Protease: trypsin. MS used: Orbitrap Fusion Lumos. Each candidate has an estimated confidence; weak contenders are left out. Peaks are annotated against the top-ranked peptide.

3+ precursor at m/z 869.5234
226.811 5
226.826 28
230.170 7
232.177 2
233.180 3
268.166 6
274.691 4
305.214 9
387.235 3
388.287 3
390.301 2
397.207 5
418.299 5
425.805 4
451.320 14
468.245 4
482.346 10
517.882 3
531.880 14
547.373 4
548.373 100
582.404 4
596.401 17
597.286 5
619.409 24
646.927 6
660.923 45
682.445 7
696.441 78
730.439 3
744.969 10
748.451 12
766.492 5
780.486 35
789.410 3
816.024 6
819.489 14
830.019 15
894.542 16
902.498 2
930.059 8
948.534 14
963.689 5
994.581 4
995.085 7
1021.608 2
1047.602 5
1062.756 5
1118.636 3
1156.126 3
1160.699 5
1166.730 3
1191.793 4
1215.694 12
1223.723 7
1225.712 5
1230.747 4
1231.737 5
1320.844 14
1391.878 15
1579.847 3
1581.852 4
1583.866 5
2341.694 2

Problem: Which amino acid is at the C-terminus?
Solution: K (lysine).

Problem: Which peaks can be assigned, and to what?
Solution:
mz,ion
451.32,y1
548.37,y2
274.69,y2^2
619.41,y3
748.45,y4
819.49,y5
948.53,y6
1047.60,y7
1118.64,y8
1215.69,y9
418.30,b1
425.81,b2^2
963.69,b3
482.35,b3^2
1062.76,b4
531.88,b4^2
1191.79,b5
596.40,b5^2
1320.84,b6
660.92,b6^2
1391.88,b7
696.44,b7^2
744.97,b8^2
780.49,b9^2
830.02,b10^2
894.54,b11^2
930.06,b12^2
994.58,b13^2
730.44,y4-H2O
390.30,a1
268.17,int PAV
397.21,int PAVE
468.25,int PAVEA
597.29,int PAVEAE
305.21,cleaved tag
995.09,b13^2 isotope

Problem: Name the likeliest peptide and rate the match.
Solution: (tmtpro)-LK(tmtpro)LVEEAPAVEAEAPK(tmtpro) 0.99

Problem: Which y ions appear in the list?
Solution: y1, y2, y3, y4, y5, y6, y7, y8 and y9.

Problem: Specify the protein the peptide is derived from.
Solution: Uncharacterized protein (Bd0952, Q6MPA7), residues 108 to 123.